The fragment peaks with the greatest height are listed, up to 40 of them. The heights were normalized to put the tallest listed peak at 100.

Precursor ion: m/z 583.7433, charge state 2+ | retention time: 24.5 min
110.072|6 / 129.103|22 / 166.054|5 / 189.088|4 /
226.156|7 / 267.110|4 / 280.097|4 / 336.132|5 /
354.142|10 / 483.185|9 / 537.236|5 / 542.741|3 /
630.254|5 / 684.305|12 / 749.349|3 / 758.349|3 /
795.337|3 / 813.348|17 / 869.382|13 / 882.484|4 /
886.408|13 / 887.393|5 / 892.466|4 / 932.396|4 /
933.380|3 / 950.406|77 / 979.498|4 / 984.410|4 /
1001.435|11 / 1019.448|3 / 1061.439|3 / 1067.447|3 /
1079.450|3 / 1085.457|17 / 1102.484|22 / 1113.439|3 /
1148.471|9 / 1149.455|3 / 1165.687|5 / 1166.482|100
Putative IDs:
#1 SEHEFKENM[+15.9949], 99%
Mods: oxidation on M9
Precursor error: +0.9 ppm
Cleavages seen: 8 of 8
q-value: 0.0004
Source protein: Scm-like with four MBT domains protein 1 (SFMBT1, Q9UHJ3)
Neutral mass: 1165.472 Da
Fragment ions: 110.072 [immonium H]; 166.054 [y1]; 189.088 [a2]; 267.110 [int EH]; 280.097 [y2]; 336.132 [b3-H2O]; 354.142 [b3]; 483.185 [b4]; 537.236 [y4]; 630.254 [b5]; 684.305 [y5]; 749.349 [y6-CH4SO]; 758.349 [b6]; 795.337 [y6-H2O]; 813.348 [y6]; 869.382 [b7-H2O]; 886.408 [y7-CH4SO]; 887.393 [b7]; 932.396 [y7-H2O]; 933.380 [y7-NH3]; 950.406 [y7]; 984.410 [b8-NH3]; 1001.435 [b8]; 1061.439 [y8-H2O]; 1079.450 [y8]; 1166.482 [p]

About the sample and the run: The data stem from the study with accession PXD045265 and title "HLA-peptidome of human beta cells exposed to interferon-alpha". Sampled organism(s): Homo sapiens. Sample details: strain: ECN90 beta-cell line; material: pancreatic beta cells; treatment: interferon-alpha; fraction: even HPLC fractions pool. These are peptides measured without any protease digest. Which instrument? Q Exactive HF.